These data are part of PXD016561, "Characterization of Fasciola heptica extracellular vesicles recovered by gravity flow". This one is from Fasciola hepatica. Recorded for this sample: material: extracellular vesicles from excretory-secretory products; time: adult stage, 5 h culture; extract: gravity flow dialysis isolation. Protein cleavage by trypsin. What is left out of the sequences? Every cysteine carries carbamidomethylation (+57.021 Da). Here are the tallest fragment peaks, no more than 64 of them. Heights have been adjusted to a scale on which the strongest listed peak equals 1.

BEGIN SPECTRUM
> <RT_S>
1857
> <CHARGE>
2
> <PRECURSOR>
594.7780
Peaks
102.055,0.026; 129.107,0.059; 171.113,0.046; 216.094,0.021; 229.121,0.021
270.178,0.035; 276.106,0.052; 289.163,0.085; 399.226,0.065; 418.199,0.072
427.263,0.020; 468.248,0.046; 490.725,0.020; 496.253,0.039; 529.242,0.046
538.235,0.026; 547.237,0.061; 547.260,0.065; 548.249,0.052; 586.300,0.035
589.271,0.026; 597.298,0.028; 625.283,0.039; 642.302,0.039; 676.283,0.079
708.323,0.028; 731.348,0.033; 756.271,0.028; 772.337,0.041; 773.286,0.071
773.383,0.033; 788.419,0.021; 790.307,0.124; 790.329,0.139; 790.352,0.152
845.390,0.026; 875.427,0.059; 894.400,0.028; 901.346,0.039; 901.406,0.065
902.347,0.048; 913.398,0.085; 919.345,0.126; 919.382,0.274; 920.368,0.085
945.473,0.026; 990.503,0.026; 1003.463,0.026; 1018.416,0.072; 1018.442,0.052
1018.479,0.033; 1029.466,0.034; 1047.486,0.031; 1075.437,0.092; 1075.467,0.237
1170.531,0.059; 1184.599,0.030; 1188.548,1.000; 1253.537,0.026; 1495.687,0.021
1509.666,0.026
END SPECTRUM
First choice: IGVENEEENR
Estimated confidence: 99%
Next best: nothing close
Formula: C47H77N15O21
Calculated monoisotopic mass: 1187.5418 Da
Precursor error: -0.3 ppm
Share of listed intensity explained: 55%
Cleavages seen: 8 of 9
Observed mass: 1187.541 Da
Order not shown by the fragments: N9-R10
Labelled peaks: y2 (289.163) | y3 (418.199) | y4 (547.237) | y5 (676.283) | y6 (790.329) | y7 (919.382) | y8 (1018.442) | y9 (1075.467) | y9 2+ (538.235) | b2 (171.113) | b3 (270.178) | b4 (399.226) | b6 (642.302) | y4-H2O (529.242) | y6-H2O (772.337) | y7-NH3 (902.347) | b6-NH3 (625.283) | precursor (1188.548) | imm. E (102.055)